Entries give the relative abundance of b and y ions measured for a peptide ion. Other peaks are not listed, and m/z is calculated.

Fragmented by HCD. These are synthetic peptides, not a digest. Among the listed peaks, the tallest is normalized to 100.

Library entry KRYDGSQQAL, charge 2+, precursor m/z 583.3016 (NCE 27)
132.102 / 7 [y(1)]
203.139 / 11 [y(2)]
285.203 / 3 [b(2)]
331.198 / 7 [y(3)]
418.206 / 6 [b(7)++]
448.267 / 4 [b(3)]
482.236 / 56 [b(8)++]
517.754 / 100 [b(9)++]
563.294 / 31 [b(4)]
603.310 / 8 [y(6)]
620.315 / 2 [b(5)]
707.347 / 2 [b(6)]
718.337 / 3 [y(7)]
835.406 / 22 [b(7)]
881.400 / 2 [y(8)]
963.464 / 15 [b(8)]
1034.501 / 3 [b(9)]
1037.501 / 5 [y(9)]

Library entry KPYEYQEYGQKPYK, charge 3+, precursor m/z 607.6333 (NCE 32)
147.113 / 55 [y(1)]
226.155 / 18 [b(2)]
268.166 / 13 [y(4)++]
310.176 / 15 [y(2)]
360.706 / 12 [y(6)++]
389.218 / 24 [b(3)]
407.229 / 100 [y(3)]
442.237 / 30 [y(7)++]
518.261 / 33 [b(4)]
535.324 / 27 [y(4)]
570.788 / 11 [y(9)++]
681.324 / 49 [b(5)]
720.404 / 90 [y(6)]
798.372 / 25 [y(12)++]
809.383 / 34 [b(6)]
846.899 / 57 [y(13)++]
883.467 / 56 [y(7)]
938.425 / 61 [b(7)]
1012.510 / 33 [y(8)]

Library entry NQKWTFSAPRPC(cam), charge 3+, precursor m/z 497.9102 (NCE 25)
179.048 / 1 [y(1)]
243.109 / 7 [b(2)]
265.131 / 20 [y(4)++]
276.101 / 5 [y(2)]
300.650 / 4 [y(5)++]
329.669 / 2 [b(5)++]
371.204 / 1 [b(3)]
403.203 / 2 [b(6)++]
417.700 / 2 [y(7)++]
432.202 / 3 [y(3)]
446.719 / 3 [b(7)++]
468.224 / 2 [y(8)++]
482.238 / 1 [b(8)++]
529.255 / 100 [y(4)]
557.283 / 3 [b(4)]
561.263 / 6 [y(9)++]
600.292 / 21 [y(5)]
625.311 / 9 [y(10)++]
658.331 / 15 [b(5)]
687.324 / 53 [y(6)]
805.399 / 3 [b(6)]
834.393 / 8 [y(7)]
892.431 / 2 [b(7)]
935.440 / 2 [y(8)]
963.468 / 1 [b(8)]
1121.520 / 1 [y(9)]

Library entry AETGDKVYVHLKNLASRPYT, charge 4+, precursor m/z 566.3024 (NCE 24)
120.066 / 15 [y(1)]
201.087 / 25 [b(2)]
302.135 / 3 [b(3)]
380.182 / 3 [y(3)]
433.910 / 4 [y(11)+++]
521.288 / 4 [y(13)+++]
523.619 / 6 [b(14)+++]
525.291 / 3 [y(9)++]
536.283 / 3 [y(4)]
547.298 / 15 [b(15)+++]
550.772 / 7 [b(10)++]
554.310 / 2 [y(14)+++]
576.309 / 2 [b(16)+++]
581.833 / 6 [y(10)++]
597.009 / 2 [y(15)+++]
607.314 / 2 [b(11)++]
623.315 / 31 [y(5)]
628.343 / 6 [b(17)+++]
635.351 / 2 [y(16)+++]
650.362 / 11 [y(11)++]
654.358 / 16 [y(17)+++]
671.362 / 5 [b(12)++]
688.041 / 100 [y(18)+++]
694.352 / 15 [y(6)]
699.896 / 6 [y(12)++]
701.346 / 4 [b(7)]
715.048 / 11 [b(19)+++]
728.383 / 5 [b(13)++]
731.055 / 10 [y(19)+++]
781.428 / 4 [y(13)++]
784.925 / 3 [b(14)++]
807.436 / 3 [y(7)]
830.962 / 3 [y(14)++]
864.410 / 2 [b(8)]
921.479 / 2 [y(8)]

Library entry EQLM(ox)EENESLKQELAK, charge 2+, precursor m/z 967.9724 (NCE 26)
147.113 / 9 [y(1)]
218.150 / 39 [y(2)]
258.108 / 30 [b(2)]
331.234 / 33 [y(3)]
371.193 / 17 [b(3)]
460.277 / 20 [y(4)]
588.335 / 37 [y(5)]
716.430 / 29 [y(6)]
776.313 / 7 [b(6)]
782.880 / 37 [y(13)++]
839.422 / 100 [y(14)++]
890.356 / 7 [b(7)]
894.920 / 24 [b(15)++]
903.451 / 19 [y(15)++]
916.546 / 31 [y(8)]
1019.399 / 9 [b(8)]
1045.589 / 17 [y(9)]
1159.632 / 33 [y(10)]
1288.674 / 27 [y(11)]
1417.717 / 20 [y(12)]

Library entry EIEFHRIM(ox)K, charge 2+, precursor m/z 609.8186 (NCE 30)
147.113 / 18 [y(1)]
243.134 / 54 [b(2)]
294.148 / 34 [y(2)]
350.700 / 15 [y(5)++]
372.177 / 39 [b(3)]
406.706 / 3 [b(6)++]
407.232 / 14 [y(3)]
424.234 / 47 [y(6)++]
463.248 / 7 [b(7)++]
488.755 / 73 [y(7)++]
519.245 / 3 [b(4)]
536.766 / 48 [b(8)++]
545.297 / 35 [y(8)++]
563.333 / 47 [y(4)]
656.304 / 9 [b(5)]
700.392 / 83 [y(5)]
812.405 / 23 [b(6)]
847.461 / 80 [y(6)]
925.489 / 16 [b(7)]
976.503 / 100 [y(7)]
1072.524 / 9 [b(8)]

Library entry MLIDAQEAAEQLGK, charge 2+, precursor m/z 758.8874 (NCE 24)
147.113 / 4 [y(1)]
204.134 / 32 [y(2)]
245.132 / 100 [b(2)]
317.218 / 16 [y(3)]
358.216 / 24 [b(3)]
445.277 / 17 [y(4)]
473.243 / 24 [b(4)]
487.251 / 1 [y(9)++]
522.770 / 3 [y(10)++]
544.280 / 14 [b(5)]
574.320 / 22 [y(5)]
580.283 / 2 [y(11)++]
636.825 / 42 [y(12)++]
645.357 / 31 [y(6)]
672.339 / 14 [b(6)]
693.367 / 9 [y(13)++]
716.394 / 49 [y(7)]
801.381 / 14 [b(7)]
845.436 / 57 [y(8)]
872.418 / 7 [b(8)]
943.455 / 7 [b(9)]
973.495 / 53 [y(9)]
1044.532 / 39 [y(10)]
1072.498 / 6 [b(10)]
1159.559 / 100 [y(11)]
1200.557 / 7 [b(11)]
1272.643 / 50 [y(12)]
1313.641 / 9 [b(12)]
1370.662 / 1 [b(13)]
1385.727 / 3 [y(13)]

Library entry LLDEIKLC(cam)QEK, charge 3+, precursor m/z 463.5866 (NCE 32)
147.113 / 20 [y(1)]
227.175 / 16 [b(2)]
276.155 / 9 [y(2)]
342.202 / 2 [b(3)]
403.215 / 18 [y(6)++]
404.214 / 9 [y(3)]
459.758 / 34 [y(7)++]
471.245 / 5 [b(4)]
524.279 / 13 [y(8)++]
564.245 / 35 [y(4)]
581.792 / 100 [y(9)++]
638.334 / 56 [y(10)++]
677.329 / 81 [y(5)]
712.424 / 4 [b(6)]
805.424 / 74 [y(6)]
918.508 / 22 [y(7)]
1047.550 / 6 [y(8)]
1162.577 / 3 [y(9)]

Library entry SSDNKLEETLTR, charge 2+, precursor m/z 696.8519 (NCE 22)
175.071 / 6 [b(2)]
175.119 / 10 [y(1)]
276.167 / 11 [y(2)]
290.098 / 6 [b(3)]
389.251 / 7 [y(3)]
404.141 / 15 [b(4)]
490.298 / 33 [y(4)]
495.285 / 9 [y(8)++]
532.236 / 28 [b(5)]
552.306 / 87 [y(9)++]
609.820 / 51 [y(10)++]
619.341 / 32 [y(5)]
645.320 / 34 [b(6)]
653.336 / 17 [y(11)++]
748.384 / 72 [y(6)]
774.363 / 19 [b(7)]
861.468 / 100 [y(7)]
903.405 / 19 [b(8)]
989.563 / 12 [y(8)]
1004.453 / 4 [b(9)]
1117.537 / 4 [b(10)]
1218.585 / 7 [b(11)]

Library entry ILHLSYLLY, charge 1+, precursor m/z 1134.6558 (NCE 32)
227.175 / 1 [b(2)]
295.165 / 1 [y(2)]
364.234 / 100 [b(3)]
477.318 / 16 [b(4)]
564.350 / 19 [b(5)]
727.414 / 35 [b(6)]
840.498 / 24 [b(7)]
908.488 / 3 [y(7)]
953.582 / 6 [b(8)]